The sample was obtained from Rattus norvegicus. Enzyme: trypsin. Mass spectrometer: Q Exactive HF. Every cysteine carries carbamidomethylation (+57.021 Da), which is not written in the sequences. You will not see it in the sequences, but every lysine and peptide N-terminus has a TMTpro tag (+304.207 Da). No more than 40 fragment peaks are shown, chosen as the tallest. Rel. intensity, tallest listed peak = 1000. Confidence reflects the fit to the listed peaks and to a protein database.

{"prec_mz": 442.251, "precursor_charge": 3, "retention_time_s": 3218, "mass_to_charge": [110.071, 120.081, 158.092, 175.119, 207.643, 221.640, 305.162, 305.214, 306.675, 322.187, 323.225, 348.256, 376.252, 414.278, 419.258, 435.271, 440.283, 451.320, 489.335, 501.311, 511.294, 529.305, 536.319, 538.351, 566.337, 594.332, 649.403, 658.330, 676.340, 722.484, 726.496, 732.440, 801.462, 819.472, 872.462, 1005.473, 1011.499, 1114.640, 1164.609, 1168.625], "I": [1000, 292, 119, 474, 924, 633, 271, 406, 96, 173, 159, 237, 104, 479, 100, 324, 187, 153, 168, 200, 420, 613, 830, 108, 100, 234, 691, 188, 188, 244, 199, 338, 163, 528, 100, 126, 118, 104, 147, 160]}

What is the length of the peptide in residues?
Length: 8 residues.

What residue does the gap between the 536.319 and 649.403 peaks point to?
Gap 113.084: leucine or isoleucine (L/I), residue mass 113.084.

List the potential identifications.
* HSM(ox)LTIFR - secure, 99%

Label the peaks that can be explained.
Imm-H at 110.071, y4 at 536.319, y5 at 649.403, b1++ at 221.640, b2 at 529.305, y7-CH4SO at 819.472, a1 at 414.278, y1 at 175.119, b2-H2O at 511.294, cleaved tag at 305.214, y6-CH4SO at 732.440, y3 at 435.271, Imm-F at 120.081, y2-NH3 at 305.162, a2 at 501.311, b3 at 676.340, b3-H2O at 658.330, y2 at 322.187, y1-NH3 at 158.092, b5-H2O at 872.462

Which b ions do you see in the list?
b1, b2 and b3.

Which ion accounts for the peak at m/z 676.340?
That peak, m/z 676.340, is b3: the first 3 residues (HSM), charge 1+.

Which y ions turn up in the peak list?
y1, y2, y3, y4 and y5.

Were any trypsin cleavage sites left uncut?
There are none.